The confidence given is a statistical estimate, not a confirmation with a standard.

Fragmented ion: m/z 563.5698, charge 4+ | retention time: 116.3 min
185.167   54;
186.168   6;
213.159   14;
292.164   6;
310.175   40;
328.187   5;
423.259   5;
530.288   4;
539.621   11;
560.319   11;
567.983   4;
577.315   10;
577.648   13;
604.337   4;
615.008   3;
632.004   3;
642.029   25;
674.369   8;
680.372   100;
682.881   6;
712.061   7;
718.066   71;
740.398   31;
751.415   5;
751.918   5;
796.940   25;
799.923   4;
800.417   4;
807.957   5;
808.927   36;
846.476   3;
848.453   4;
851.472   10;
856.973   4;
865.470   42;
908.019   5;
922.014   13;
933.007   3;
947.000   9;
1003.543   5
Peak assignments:
  185.167 a2
  213.159 b2
  292.164 y2-18
  310.175 y2
  328.187 b3
  423.259 y3
  560.319 y4
  604.337 y15^3+
  642.029 y16^3+
  680.372 y17^3+
  718.066 y18^3+
  799.923 y13^2+
  846.476 b15^2+
Top hit: VLDLVLRSPARDQLDHIYK
Est. probability: 90%
PTMs: none
Precursor mass error: +0.7 ppm
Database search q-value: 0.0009
Source protein: Clustered mitochondria protein homolog (Cluh, Q5SW19)
Species: Mus musculus

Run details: Organisms in this study: Homo sapiens and Mus musculus. Proteolysis was carried out with trypsin. Acquisition was done on Q Exactive.